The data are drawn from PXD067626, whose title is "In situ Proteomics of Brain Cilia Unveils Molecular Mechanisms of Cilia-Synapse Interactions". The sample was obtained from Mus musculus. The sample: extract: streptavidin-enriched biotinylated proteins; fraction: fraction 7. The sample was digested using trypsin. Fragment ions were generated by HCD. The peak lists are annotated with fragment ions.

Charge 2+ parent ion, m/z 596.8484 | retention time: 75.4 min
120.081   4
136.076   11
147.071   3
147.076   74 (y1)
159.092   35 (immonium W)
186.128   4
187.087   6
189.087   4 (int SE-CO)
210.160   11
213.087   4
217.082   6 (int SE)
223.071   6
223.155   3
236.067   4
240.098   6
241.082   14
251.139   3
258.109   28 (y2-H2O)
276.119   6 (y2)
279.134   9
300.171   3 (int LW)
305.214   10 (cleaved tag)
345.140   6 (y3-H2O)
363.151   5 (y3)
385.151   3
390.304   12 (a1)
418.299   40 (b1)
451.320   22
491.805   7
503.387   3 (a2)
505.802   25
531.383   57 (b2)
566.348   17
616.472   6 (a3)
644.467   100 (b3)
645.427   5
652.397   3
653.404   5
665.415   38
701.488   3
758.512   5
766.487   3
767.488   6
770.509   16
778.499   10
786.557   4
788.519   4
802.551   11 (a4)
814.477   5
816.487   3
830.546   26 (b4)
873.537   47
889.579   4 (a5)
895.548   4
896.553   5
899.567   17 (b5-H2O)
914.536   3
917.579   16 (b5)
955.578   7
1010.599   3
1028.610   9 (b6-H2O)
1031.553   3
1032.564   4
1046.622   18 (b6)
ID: [TMTpro]-IILWSEQ, 0.99
Modified residues: a TMTpro tag on the N-terminus; Formula: C50[13C]7H90N10[15N]2O15; Mass error: -0.1 ppm; Precursor neutral mass: 1191.682 Da; Termini: one end was not made by the enzyme; Order taken from the database: none